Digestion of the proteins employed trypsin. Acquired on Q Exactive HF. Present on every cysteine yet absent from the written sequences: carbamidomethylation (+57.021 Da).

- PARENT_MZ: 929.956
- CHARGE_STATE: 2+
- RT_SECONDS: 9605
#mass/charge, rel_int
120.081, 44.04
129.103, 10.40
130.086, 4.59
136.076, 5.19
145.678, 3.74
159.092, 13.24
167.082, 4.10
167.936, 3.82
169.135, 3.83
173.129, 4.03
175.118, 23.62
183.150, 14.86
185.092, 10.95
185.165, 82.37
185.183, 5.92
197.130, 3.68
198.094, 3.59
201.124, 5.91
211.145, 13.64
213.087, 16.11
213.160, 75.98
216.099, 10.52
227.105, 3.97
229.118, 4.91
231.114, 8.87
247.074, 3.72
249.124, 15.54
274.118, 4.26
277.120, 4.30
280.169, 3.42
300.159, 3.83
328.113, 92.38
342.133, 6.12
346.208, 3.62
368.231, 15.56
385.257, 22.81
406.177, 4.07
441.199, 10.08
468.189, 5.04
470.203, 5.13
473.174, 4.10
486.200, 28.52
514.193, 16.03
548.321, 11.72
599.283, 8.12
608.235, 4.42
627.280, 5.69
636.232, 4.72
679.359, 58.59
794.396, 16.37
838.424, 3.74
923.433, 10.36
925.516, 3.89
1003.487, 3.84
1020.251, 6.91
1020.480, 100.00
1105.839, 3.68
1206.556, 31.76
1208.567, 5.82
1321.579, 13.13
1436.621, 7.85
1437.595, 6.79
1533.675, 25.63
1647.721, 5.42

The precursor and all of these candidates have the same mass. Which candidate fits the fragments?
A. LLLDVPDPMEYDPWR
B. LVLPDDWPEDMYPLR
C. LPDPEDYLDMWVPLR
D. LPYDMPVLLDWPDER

Choice B, LVLPDDWPEDMYPLR.

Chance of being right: 99%
Peak labels: 1020.480 is y(8) | 328.113 is int PDD | 185.165 is a(2) | 213.160 is b(2) | 679.359 is y(5) | 1206.556 is y(9) | 1533.675 is y(12) | 175.118 is y(1) | 385.257 is y(3) | 794.396 is y(6) | 213.087 is int PD | 514.193 is int PDDW | 368.231 is y(3)-NH3 | 183.150 is int LP-CO | 211.145 is int LP | 159.092 is Imm-W | 1321.579 is y(10) | 548.321 is y(4) | 185.092 is int PD-CO | 923.433 is y(7) | 441.199 is int LPDD | 1436.621 is y(11) | 342.133 is int PED | 136.076 is Imm-Y | 636.232 is int PEDMY | 473.174 is int PEDM | 227.105 is int PE | 247.074 is int DM